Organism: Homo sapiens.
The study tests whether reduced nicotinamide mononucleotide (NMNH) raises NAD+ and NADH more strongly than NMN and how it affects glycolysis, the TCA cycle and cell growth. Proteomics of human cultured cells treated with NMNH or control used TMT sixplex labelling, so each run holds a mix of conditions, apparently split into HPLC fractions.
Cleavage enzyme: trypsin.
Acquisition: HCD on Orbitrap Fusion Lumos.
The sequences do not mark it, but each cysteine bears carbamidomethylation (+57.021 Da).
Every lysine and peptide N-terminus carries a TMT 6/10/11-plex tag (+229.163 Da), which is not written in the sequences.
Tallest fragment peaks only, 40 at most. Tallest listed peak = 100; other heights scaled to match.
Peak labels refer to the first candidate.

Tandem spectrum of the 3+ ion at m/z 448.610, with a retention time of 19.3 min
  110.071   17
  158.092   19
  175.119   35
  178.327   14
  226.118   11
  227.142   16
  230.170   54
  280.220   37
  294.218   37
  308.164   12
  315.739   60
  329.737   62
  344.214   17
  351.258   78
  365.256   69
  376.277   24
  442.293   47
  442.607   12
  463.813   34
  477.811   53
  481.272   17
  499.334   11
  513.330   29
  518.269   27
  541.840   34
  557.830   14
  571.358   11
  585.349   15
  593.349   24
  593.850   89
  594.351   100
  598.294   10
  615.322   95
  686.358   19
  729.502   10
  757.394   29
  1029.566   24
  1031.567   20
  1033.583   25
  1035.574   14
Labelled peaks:
158.092 → y1-17
175.119 → y1
226.118 → APG internal
230.170 → intact tag
294.218 → b1(2+)
308.164 → y7(2+)
329.737 → b2(2+)
365.256 → b3(2+)
442.293 → b5(2+)
442.607 → p-18(3+)
477.811 → b6(2+)
513.330 → b7(2+)
518.269 → y6
541.840 → b8(2+)
598.294 → y7-17
615.322 → y7
686.358 → y8
729.502 → b3
757.394 → y9
Putative IDs:
1. KAAPGAAGSR: firm
Chemical formula: C52[13C]8H104N16[15N]2O16
Explained intensity: 50%
Bonds covered: 9 of 9
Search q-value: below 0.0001
Taxon: Homo sapiens
Order not shown by the fragments: none